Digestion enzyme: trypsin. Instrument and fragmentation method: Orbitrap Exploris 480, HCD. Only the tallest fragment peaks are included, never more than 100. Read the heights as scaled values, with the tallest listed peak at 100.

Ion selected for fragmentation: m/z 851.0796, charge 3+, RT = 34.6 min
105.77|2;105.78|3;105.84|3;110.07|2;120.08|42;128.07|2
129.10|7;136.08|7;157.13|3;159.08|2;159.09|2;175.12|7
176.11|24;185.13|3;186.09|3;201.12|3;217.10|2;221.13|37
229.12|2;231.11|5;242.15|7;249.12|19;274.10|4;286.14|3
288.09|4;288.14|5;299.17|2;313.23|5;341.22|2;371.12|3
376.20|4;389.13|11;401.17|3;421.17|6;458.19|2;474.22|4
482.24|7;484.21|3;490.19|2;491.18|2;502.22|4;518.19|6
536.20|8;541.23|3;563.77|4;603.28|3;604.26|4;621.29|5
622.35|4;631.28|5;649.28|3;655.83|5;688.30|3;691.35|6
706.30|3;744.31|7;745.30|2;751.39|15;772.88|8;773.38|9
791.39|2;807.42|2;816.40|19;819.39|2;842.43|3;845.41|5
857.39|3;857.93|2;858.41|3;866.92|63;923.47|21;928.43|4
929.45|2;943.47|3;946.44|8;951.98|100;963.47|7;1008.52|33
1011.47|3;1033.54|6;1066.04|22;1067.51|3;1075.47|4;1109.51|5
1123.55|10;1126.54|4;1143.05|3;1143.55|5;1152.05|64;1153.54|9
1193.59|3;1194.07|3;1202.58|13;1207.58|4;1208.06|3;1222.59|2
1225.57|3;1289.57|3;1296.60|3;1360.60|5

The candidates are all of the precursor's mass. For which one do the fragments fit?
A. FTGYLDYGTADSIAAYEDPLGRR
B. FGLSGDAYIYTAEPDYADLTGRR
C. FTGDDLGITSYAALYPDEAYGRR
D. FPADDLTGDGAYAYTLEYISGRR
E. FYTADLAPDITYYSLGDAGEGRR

FTGDDLGITSYAALYPDEAYGRR, listed as C.

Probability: 99%
Fragment ions:
951.98  y17^2
1152.05  y21^2
866.92  y15^2
120.08  immonium F
221.13  a2
1008.52  y18^2
1066.04  y19^2
923.47  y16^2
249.12  b2
816.40  y14^2
751.39  y6
1202.58  y22^2
389.13  int. TGDD
1123.55  y20^2
773.38  y13^2 M+1
946.44  y8-17
772.88  y13^2
536.20  b5
482.24  y8^2
175.12  y1
963.47  y8
136.08  immonium Y
691.35  y12^2
421.17  b4
518.19  b5-18
288.14  b3-18
621.29  a6
231.11  b2-18
655.83  y11^2
631.28  b6-18
1143.55  y21-17^2
1109.51  y9-17
845.41  parent-17^3
563.77  y9^2
288.09  int. GDD
274.10  int. TGD
622.35  y5
376.20  y6^2
1126.54  y9
943.47  y17-17^2
1193.59  y22-18^2
185.13  int. AL
858.41  y15-17^2
688.30  b7-18
286.14  int. DLG
1194.07  y22-17^2
706.30  b7
1143.05  y21-18^2
401.17  int. GDDL
157.13  int. AL-28
649.28  b6
201.12  int. DL-28
229.12  int. DL
819.39  b8
1222.59  y10-17
159.08  int. TG
791.39  a8